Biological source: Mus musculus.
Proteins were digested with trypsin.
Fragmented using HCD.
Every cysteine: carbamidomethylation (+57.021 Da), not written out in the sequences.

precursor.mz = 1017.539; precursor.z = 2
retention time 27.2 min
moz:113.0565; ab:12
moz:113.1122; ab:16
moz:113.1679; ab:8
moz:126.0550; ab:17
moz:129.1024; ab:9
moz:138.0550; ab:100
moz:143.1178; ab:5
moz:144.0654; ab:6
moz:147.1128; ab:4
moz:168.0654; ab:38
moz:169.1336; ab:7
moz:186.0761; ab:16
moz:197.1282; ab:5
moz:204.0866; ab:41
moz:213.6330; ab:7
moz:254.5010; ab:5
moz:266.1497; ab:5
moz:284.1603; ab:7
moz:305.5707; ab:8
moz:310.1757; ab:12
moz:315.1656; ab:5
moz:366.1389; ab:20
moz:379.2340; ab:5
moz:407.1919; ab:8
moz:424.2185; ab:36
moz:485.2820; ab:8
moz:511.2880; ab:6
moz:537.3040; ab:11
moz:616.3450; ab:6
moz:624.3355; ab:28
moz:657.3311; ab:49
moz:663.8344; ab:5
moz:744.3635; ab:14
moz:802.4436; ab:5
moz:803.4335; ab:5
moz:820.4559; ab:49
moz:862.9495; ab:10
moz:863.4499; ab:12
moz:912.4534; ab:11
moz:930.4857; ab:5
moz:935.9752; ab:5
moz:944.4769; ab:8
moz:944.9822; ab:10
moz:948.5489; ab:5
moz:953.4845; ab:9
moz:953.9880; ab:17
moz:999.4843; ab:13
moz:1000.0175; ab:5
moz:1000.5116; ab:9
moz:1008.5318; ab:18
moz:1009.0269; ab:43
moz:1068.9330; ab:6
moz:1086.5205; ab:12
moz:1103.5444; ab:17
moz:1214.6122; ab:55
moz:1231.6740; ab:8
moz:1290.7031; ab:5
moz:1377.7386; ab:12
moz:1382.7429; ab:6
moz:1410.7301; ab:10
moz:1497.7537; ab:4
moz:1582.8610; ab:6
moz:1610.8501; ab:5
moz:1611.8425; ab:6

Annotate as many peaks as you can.
147.1128 is y1 +K; 310.1757 is y2 +Y; 424.2185 is y3 +N; 537.3040 is y4 +I; 624.3355 is y5 +S; 820.4559 is y7 +PV; 948.5489 is y8 +K; 1290.7031 is y12; 1377.7386 is y13 +S; 485.2820 is b5; 657.3311 is b7 +GD; 744.3635 is b8 +S; 912.4534 is b10 +PA; 999.4843 is b11 +S; 1086.5205 is b12 +S; 1214.6122 is b13 +K; 1410.7301 is b15 +PV; 1497.7537 is b16 +S; 1610.8501 is b17 +I; 862.9495 is b18++ +N; 944.4769 is b19++ +Y; 129.1024 is y1-H2O; 407.1919 is y3-NH3; 802.4436 is y7-H2O; 803.4335 is y7-NH3; 935.9752 is b19-NH3++; 143.1178 is a2; 1382.7429 is a15; 1582.8610 is a17; 1008.5318 is precursor-H2O++; 1009.0269 is precursor-NH3++; 169.1336 is int PV-CO; 197.1282 is int PV; 266.1497 is int PVS-H2O; 284.1603 is int PVS; 315.1656 is int SIN; 511.2880 is int PVSIN; 863.4499 is b18++ isotope; 944.9822 is b19++ isotope; 1611.8425 is b17 isotope

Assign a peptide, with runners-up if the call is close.
AVTGRGDSPASSKPVSINYK (confidence 99%)

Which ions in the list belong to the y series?
y1, y2, y3, y4, y5, y7, y8, y12 and y13.

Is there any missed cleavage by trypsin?
The number of missed sites is 1: after R5.

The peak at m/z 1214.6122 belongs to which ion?
m/z 1214.6122 is assigned as b13, that is, the first 13 residues (AVTGRGDSPASSK), charge 1+.